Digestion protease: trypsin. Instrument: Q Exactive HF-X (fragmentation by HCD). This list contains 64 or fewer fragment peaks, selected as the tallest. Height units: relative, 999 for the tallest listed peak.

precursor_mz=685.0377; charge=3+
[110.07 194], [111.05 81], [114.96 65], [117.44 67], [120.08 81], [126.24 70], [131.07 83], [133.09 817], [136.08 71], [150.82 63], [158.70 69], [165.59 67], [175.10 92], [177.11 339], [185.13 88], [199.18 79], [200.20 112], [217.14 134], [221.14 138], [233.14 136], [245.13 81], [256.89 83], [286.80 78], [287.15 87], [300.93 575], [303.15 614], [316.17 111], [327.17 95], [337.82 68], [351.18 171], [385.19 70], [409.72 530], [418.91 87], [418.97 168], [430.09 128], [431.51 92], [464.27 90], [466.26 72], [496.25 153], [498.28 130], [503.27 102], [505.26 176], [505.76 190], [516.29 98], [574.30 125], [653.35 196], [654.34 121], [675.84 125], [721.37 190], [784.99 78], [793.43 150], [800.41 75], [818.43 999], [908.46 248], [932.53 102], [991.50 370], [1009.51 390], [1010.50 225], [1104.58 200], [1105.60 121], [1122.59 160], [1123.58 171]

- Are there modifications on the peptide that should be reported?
  No, none to report.

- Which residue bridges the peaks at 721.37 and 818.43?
  Here the gap is 97.06, a match for proline (P) with its residue mass of 97.05.

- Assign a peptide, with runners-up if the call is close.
  VNHITDLDTLLPFASIHF - 0.99

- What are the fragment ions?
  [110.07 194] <imm H>, [111.05 81] <none>, [114.96 65] <none>, [117.44 67] <none>, [120.08 81] <imm F>, [126.24 70] <none>, [131.07 83] <none>, [133.09 817] <none>, [136.08 71] <none>, [150.82 63] <none>, [158.70 69] <none>, [165.59 67] <none>, [175.10 92] <none>, [177.11 339] <none>, [185.13 88] <none>, [199.18 79] <none>, [200.20 112] <none>, [217.14 134] <internal PF-CO>, [221.14 138] <none>, [233.14 136] <none>, [245.13 81] <internal PF>, [256.89 83] <none>, [286.80 78] <none>, [287.15 87] <none>, [300.93 575] <none>, [303.15 614] <y2>, [316.17 111] <internal PFA>, [327.17 95] <none>, [337.82 68] <none>, [351.18 171] <b3>, [385.19 70] <none>, [409.72 530] <y7^2+>, [418.91 87] <none>, [418.97 168] <none>, [430.09 128] <none>, [431.51 92] <none>, [464.27 90] <b4>, [466.26 72] <y8^2+>, [496.25 153] <b9-H2O^2+>, [498.28 130] <none>, [503.27 102] <y4>, [505.26 176] <b9^2+>, [505.76 190] <b9^2+ isotope>, [516.29 98] <internal PFASI>, [574.30 125] <y5>, [653.35 196] <internal PFASIH>, [654.34 121] <none>, [675.84 125] <none>, [721.37 190] <y6>, [784.99 78] <none>, [793.43 150] <b7>, [800.41 75] <y7-H2O>, [818.43 999] <y7>, [908.46 248] <b8>, [932.53 102] <none>, [991.50 370] <b9-H2O>, [1009.51 390] <b9>, [1010.50 225] <none>, [1104.58 200] <b10-H2O>, [1105.60 121] <none>, [1122.59 160] <b10>, [1123.58 171] <none>

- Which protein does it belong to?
  Alpha-acetolactate decarboxylase (budA, A0AB35G0U2, Leuconostoc gelidum), residues 61 to 78 (other genes whose proteins hold it: 2).

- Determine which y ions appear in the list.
  y2, y4, y5, y6, y7 and y8.

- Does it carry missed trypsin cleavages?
  None.